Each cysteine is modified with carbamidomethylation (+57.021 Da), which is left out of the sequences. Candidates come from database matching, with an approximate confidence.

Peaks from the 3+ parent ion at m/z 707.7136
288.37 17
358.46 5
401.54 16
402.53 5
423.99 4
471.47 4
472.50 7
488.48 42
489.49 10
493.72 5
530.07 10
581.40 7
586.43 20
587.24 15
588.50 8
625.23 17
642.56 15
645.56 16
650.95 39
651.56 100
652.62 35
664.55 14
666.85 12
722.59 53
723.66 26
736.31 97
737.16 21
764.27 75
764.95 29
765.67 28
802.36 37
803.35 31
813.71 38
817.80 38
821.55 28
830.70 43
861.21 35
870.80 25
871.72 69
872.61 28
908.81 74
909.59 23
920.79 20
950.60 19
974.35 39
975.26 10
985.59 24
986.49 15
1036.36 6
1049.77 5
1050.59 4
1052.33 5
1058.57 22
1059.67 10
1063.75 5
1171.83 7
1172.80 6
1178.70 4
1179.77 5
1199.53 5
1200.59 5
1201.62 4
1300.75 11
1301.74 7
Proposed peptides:
1) VQM(+15.99)LDNLLDIEVAYSLLR (high, 99%)
Modified residues: oxidation on M3; Formula: C94H157N23O30S; Precursor mass error: +0.1 ppm; Share of listed intensity explained: 56%; Bond coverage: 11 of 17; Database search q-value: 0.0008; From protein: Poly [ADP-ribose] polymerase 1 (PARP1, P26446); Position in protein: 759-776; Protein's organism: Gallus gallus; Precursor neutral mass: 2120.119 Da; Residues whose order the peaks leave open: V1-L7
Matched peaks:
288.37 17 y_2
358.46 5 ?
401.54 16 y_3
402.53 5 y_3 13C
423.99 4 ?
471.47 4 ?
472.50 7 ?
488.48 42 y_4
489.49 10 y_4 13C
493.72 5 ?
530.07 10 b_9^2
581.40 7 ?
586.43 20 b_10^2 or b_5-NH3
587.24 15 ?
588.50 8 ?
625.23 17 ?
642.56 15 ?
645.56 16 ?
650.95 39 b_11^2
651.56 100 y_5
652.62 35 y_5 13C
664.55 14 ?
666.85 12 ?
722.59 53 y_6
723.66 26 y_6 13C
736.31 97 b_13^2
737.16 21 ?
764.27 75 ?
764.95 29 ?
765.67 28 ?
802.36 37 ?
803.35 31 ?
813.71 38 ?
817.80 38 y_14^2 or b_14^2
821.55 28 y_7
830.70 43 b_7
861.21 35 b_15^2
870.80 25 ?
871.72 69 ?
872.61 28 ?
908.81 74 b_16-H2O^2
909.59 23 ?
920.79 20 ?
950.60 19 y_8
974.35 39 b_17^2
975.26 10 ?
985.59 24 ?
986.49 15 ?
1036.36 6 ?
1049.77 5 ?
1050.59 4 ?
1052.33 5 ?
1058.57 22 b_9
1059.67 10 b_9 13C
1063.75 5 y_9
1171.83 7 b_10
1172.80 6 b_10 13C
1178.70 4 y_10
1179.77 5 ?
1199.53 5 ?
1200.59 5 ?
1201.62 4 ?
1300.75 11 b_11
1301.74 7 b_11 13C

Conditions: The origin of the sample is Gallus gallus. The proteins were cleaved with trypsin. The mass spectrometer was LTQ Orbitrap Velos. Fragments were measured at unit resolution, so match them within 0.5 m/z.